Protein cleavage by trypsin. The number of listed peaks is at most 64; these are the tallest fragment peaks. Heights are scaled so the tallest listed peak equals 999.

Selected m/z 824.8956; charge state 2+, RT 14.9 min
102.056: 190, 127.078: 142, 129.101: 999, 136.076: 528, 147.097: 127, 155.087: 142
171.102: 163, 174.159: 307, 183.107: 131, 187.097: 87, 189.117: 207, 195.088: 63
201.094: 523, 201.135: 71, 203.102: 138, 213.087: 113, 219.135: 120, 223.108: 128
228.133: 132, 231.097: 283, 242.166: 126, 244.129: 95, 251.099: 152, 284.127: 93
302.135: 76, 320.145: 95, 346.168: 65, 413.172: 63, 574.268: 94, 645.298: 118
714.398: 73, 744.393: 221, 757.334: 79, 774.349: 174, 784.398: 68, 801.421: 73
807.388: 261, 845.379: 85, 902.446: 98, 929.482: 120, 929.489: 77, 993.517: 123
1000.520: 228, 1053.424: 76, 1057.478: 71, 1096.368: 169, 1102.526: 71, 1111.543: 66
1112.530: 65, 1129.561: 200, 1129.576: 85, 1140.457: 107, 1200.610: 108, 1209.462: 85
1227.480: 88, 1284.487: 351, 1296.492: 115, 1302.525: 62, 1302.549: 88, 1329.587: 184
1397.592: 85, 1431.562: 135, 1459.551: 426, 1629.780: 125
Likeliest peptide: NLKPFNSQAEAETEA
Confidence in the match: 0.90
Modified residues: none
Formula: C70H109N19O27
Mass error: +1.6 ppm
Measured neutral mass: 1647.777 Da
Order not fixed by the main ion series: N1-L2, K3-N6, T13-A15
Interpreted peaks:
m/z 320.145: y(3)+ +TEA
m/z 228.133: b(2)+ +NL
m/z 714.398: b(6)+
m/z 801.421: b(7)+ +S
m/z 929.482: b(8)+ +Q
m/z 1000.520: b(9)+ +A
m/z 1129.561: b(10)+ +E
m/z 1200.610: b(11)+ +A
m/z 302.135: y(3)-H2O+
m/z 784.398: b(7)-NH3+
m/z 1111.543: b(10)-H2O+
m/z 1112.530: b(10)-NH3+
m/z 102.056: Imm-E